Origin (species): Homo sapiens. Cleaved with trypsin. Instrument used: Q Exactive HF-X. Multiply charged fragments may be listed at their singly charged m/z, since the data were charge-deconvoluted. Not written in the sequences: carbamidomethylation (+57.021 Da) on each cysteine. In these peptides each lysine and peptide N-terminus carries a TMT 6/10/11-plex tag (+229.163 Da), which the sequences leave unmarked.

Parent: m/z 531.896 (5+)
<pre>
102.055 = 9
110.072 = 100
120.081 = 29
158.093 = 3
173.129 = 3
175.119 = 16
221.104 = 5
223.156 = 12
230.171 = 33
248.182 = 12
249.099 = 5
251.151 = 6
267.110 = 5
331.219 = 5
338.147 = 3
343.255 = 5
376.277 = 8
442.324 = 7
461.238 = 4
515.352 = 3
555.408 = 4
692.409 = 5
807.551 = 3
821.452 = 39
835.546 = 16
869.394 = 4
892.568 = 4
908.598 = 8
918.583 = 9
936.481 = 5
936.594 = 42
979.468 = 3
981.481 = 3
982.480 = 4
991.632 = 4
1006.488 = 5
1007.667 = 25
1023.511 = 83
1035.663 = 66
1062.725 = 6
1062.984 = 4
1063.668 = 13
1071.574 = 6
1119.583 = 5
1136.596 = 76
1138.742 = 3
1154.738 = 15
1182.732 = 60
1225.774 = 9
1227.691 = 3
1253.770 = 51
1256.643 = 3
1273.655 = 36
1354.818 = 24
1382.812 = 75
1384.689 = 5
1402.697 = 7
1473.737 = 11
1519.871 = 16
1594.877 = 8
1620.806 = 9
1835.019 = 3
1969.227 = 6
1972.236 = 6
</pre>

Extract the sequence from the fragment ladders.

The precursor has m/z 531.896 and charge 5+, which gives a neutral mass of 2654.444 Da.

y ions read from the C-terminal end; the starting point is water plus a proton (19.018):
y1 175.119: +156.101 = R
y3 692.409: +517.290 = tentatively C(+57.02) + K(+229.16), order unknown
y4 821.452: +129.043 = E
y5 936.481: +115.029 = D
y6 1023.511: +87.030 = S
y7 1136.596: +113.085 = L/I
y8 1273.655: +137.059 = H
y9 1402.697: +129.042 = E
y10 1473.737: +71.040 = A
y11 1620.806: +147.069 = F
Spacing between the final y ion and MH+: 1034.64 = a stretch that the mass alone does not identify

Reading the b ions from the N-terminus, with a proton (1.007) as the start:
b1 331.219: +330.212 = T with the terminal +229.16
b3 835.546: +504.327 = tentatively F + K(+229.16), order unknown
b4 936.594: +101.048 = T
b5 1035.663: +99.069 = V
b6 1182.732: +147.069 = F
b7 1253.770: +71.038 = A
b8 1382.812: +129.042 = E
b9 1519.871: +137.059 = H
b(n) 1835.019: +315.148 = a stretch that the mass alone does not identify

Putting the steps together: T(504.327 Da)TVFAEHLSDE(517.290 Da)R. This is not a full sequence. L is written for L/I.

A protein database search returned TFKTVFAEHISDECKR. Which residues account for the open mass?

504.327: FK[TMT6plex], 504.326 by calculation
517.290: C[Carbamidomethyl]K[TMT6plex], 517.289 by calculation
Its calculated mass is 2654.446 Da, and the precursor gives 2654.444.

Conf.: firm
Fragment annotation:
ion	m/z
imm(E)	102.055
imm(H)	110.072
imm(F)	120.081
y1-17	158.093
y1	175.119
internal HI-28	223.156
intact tag	230.171
internal EH-18	249.099
internal HI	251.151
internal EH	267.110
b1	331.219
internal AEH	338.147
y2-17	515.352
y3	692.409
a3	807.551
y4	821.452
b3	835.546
a4	908.598
b4-18	918.583
y5	936.481
b4	936.594
y6-17	1006.488
a5	1007.667
y6	1023.511
b5	1035.663
y7	1136.596
a6	1154.738
b6	1182.732
a7	1225.774
b7	1253.770
y8	1273.655
a8	1354.818
b8	1382.812
y9-18	1384.689
y9	1402.697
y10	1473.737
b9	1519.871
y11	1620.806
b12	1835.019